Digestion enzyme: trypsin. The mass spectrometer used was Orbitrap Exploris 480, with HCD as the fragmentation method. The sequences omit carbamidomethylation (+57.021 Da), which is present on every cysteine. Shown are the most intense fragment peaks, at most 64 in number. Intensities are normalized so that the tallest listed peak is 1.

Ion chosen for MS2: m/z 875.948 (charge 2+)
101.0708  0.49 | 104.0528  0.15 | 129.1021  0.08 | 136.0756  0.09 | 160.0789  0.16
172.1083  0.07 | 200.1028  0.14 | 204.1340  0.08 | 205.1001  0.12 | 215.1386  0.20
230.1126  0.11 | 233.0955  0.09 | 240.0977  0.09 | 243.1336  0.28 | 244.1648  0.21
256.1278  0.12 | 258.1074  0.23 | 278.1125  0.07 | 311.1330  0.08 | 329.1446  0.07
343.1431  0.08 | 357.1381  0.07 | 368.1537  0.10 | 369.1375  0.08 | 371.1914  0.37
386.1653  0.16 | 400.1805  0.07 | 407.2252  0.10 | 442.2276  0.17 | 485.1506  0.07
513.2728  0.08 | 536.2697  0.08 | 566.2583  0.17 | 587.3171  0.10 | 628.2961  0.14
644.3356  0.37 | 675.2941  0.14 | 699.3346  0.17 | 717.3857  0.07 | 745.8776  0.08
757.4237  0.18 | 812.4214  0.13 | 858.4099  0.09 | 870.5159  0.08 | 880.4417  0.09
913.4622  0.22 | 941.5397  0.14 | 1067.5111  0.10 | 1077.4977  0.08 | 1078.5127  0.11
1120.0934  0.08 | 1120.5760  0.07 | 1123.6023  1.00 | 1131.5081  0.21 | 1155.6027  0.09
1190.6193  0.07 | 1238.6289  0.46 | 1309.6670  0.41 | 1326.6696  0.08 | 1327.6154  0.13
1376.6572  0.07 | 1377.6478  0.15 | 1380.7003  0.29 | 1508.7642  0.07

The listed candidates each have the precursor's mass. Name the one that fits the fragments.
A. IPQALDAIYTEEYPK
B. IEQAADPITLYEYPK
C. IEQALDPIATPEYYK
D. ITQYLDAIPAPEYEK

Choice B, IEQAADPITLYEYPK. Matched b and y ions by option: 3 for A, 16 for B, 7 for C and 1 for D.

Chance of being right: 99%
Identified fragments: Q immonium = 101.0708, y1-18 = 129.1021, Y immonium = 136.0756, int QA-28 = 172.1083, int QA = 200.1028, a2 = 215.1386, int EQ-28 = 230.1126, int EQ-18 = 240.0977, b2 = 243.1336, y2 = 244.1648, int EQ = 258.1074, int EQA-18 = 311.1330, int EQA = 329.1446, b3 = 371.1914, int QAAD = 386.1653, int EQAA = 400.1805, y3 = 407.2252, b4 = 442.2276, b5 = 513.2728, y4 = 536.2697, b6 = 628.2961, y5 = 699.3346, int PITLYE = 717.3857, y13-18^2 = 745.8776, y6 = 812.4214, y7 = 913.4622, y9 = 1123.6023, y10 = 1238.6289, y11 = 1309.6670, b12-18 = 1326.6696, y12 = 1380.7003, y13 = 1508.7642
Probable second peptide in the scan: MTQEEDIAAEAAAETNRPTHSGFVALIGPTNAGK/4 at m/z 875.18, with y2 = 204.1340, b2 = 233.0955, y6 = 587.3171, y7 = 644.3356, y8 = 757.4237, y10 = 941.5397